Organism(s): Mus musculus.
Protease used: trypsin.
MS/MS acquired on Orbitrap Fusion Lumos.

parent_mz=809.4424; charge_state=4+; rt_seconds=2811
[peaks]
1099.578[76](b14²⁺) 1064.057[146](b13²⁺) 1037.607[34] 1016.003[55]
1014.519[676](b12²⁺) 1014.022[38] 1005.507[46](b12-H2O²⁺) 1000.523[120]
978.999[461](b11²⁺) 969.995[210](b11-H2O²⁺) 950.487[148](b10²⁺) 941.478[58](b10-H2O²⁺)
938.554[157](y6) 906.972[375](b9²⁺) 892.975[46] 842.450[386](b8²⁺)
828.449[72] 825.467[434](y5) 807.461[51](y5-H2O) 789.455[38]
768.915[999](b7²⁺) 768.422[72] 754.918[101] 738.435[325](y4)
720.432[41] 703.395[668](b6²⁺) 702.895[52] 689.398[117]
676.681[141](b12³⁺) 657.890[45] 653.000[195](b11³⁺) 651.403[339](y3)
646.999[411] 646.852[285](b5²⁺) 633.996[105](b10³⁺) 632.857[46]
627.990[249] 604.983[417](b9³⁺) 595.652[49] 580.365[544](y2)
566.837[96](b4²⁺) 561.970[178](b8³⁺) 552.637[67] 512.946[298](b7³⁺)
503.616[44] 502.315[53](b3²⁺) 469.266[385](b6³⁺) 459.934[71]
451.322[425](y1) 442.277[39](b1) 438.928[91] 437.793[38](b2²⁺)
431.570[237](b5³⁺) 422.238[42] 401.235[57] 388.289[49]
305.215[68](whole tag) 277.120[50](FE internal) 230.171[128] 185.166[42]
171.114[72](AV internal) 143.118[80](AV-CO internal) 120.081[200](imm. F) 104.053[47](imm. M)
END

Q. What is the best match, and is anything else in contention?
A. [+304.2071]-HK[+304.2071]EEC[+57.0215]LMFESGAVAVLSSAEK[+304.2071]
Assignment confidence: 0.99

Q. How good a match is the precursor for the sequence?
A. m/z calculated: 809.4384. Resulting error: +4.9 ppm.

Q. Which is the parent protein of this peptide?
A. Synaptojanin-1 (Synj1, Q8CHC4), residues 26 to 46.

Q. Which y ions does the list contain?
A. y1, y2, y3, y4, y5 and y6.